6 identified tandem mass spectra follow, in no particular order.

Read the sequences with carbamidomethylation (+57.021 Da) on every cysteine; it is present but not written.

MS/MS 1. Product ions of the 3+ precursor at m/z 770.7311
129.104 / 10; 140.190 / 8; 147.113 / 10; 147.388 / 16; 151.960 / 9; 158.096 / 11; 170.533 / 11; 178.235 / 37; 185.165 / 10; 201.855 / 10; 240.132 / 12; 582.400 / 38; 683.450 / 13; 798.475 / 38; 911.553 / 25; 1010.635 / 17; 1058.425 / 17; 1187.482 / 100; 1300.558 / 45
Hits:
1. [-17.0265]-QREQSTTEDEIVIDTPPLKK - 90%
Assignments: 129.104 y1-H2O; 147.113 y1; 582.400 y5; 683.450 y6; 798.475 y7; 911.553 y8; 1010.635 y9; 1058.425 b9; 1187.482 b10; 1300.558 b11

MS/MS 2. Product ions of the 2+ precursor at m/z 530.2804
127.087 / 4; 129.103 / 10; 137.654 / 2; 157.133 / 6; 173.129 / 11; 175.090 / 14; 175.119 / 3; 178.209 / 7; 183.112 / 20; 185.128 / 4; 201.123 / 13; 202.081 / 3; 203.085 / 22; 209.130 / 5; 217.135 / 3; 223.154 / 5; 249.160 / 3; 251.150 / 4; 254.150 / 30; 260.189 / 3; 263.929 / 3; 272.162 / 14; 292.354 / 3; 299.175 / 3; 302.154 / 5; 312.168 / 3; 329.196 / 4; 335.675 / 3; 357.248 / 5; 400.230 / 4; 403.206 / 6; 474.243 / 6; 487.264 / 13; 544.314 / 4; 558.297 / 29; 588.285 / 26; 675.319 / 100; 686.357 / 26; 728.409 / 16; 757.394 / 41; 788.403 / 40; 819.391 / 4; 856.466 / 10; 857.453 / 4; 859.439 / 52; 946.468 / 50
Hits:
1. LSALSNANNR - 99%
Assignments: 157.133 int(AL-CO); 173.129 a2; 175.119 y1; 183.112 b2-H2O; 185.128 int(AL); 201.123 b2; 202.081 int(SN); 254.150 b3-H2O; 272.162 b3; 403.206 y3; 474.243 y4; 588.285 y5; 675.319 y6; 788.403 y7; 859.439 y8; 946.468 y9

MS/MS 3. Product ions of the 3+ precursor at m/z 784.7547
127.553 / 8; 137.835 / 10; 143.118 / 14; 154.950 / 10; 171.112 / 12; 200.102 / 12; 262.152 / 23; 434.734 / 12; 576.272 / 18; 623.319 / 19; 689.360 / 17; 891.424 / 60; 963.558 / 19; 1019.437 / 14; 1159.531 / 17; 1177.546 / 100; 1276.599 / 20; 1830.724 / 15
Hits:
1. AVANVNAPLILVGTQSDLAQDSR - 90%
Assignments: 143.118 a2; 171.112 b2; 200.102 int(AQ); 262.152 y2; 576.272 y5; 623.319 b7-NH3; 689.360 y6; 891.424 y8; 963.558 b10; 1159.531 y11-H2O; 1177.546 y11; 1276.599 y12

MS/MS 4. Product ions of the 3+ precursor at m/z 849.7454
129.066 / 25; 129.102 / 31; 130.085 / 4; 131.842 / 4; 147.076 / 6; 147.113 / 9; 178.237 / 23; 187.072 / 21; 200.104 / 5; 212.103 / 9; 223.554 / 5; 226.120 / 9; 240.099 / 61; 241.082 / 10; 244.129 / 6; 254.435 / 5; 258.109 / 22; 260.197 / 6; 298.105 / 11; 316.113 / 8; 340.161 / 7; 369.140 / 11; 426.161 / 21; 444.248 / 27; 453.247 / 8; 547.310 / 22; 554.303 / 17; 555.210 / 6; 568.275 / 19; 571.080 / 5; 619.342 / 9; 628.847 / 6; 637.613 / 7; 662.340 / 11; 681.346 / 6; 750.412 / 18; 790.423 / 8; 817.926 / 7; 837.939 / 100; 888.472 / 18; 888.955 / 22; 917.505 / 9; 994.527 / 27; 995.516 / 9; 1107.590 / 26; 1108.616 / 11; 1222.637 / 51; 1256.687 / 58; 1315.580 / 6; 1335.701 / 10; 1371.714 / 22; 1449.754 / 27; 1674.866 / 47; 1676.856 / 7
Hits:
1. EQEGEQATPQNLDLGFKDGETIK - 99%
Assignments: 129.102 y1-H2O; 130.085 y1-NH3; 147.113 y1; 187.072 int(EG); 200.104 int(QA); 226.120 int(PQ); 240.099 b2-H2O; 241.082 b2-NH3; 244.129 int(KD); 258.109 b2; 260.197 y2; 298.105 int(EGE-H2O); 316.113 int(EGE); 340.161 int(PQN); 369.140 b3-H2O; 426.161 b4-H2O; 453.247 int(PQNL); 547.310 y5; 554.303 y10 2+; 555.210 b5-H2O; 568.275 int(PQNLD); 662.340 y6; 790.423 y7; 837.939 y15 2+; 888.472 y16 2+; 994.527 y9; 1107.590 y10; 1222.637 y11; 1335.701 y12; 1449.754 y13; 1674.866 y15

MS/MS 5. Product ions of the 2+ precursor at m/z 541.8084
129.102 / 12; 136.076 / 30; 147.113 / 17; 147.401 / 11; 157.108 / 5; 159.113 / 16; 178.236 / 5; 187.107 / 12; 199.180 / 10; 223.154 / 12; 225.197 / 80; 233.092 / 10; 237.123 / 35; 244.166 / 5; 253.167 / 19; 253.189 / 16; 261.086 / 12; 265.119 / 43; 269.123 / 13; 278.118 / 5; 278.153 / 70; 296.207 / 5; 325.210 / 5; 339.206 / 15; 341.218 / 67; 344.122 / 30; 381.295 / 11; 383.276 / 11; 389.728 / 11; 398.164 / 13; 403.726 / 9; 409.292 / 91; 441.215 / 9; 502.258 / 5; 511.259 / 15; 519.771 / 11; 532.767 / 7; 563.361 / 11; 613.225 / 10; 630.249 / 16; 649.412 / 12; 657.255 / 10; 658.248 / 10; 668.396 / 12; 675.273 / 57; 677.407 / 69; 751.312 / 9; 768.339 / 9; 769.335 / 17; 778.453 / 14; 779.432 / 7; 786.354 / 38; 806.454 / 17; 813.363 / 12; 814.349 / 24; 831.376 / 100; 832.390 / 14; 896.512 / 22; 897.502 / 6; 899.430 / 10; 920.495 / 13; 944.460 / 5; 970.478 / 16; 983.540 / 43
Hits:
1. VSDIDVLPPK - 90%
Assignments: 129.102 y1-H2O; 147.113 y1; 159.113 a2; 187.107 b2; 244.166 y2; 341.218 y3; 668.396 y6; 896.512 y8; 983.540 y9

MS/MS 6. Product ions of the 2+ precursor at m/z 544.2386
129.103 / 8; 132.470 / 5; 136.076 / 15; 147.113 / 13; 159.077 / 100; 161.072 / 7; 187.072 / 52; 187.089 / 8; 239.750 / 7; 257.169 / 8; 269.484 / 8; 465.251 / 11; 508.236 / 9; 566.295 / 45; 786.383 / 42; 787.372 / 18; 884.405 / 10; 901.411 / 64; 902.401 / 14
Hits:
1. DADGYTGNFK - 99%
Assignments: 129.103 y1-H2O; 136.076 immonium Y; 147.113 y1; 159.077 a2; 187.072 b2; 465.251 y4; 566.295 y5; 786.383 y7; 901.411 y8

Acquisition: Species listed for the study: Spodoptera frugiperda and Trichoplusia ni. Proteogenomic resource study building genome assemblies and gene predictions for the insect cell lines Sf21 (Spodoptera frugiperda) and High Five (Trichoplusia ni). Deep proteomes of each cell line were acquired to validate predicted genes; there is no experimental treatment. The protease used was trypsin. The software merged each recognised isotope cluster into one peak at charge 1.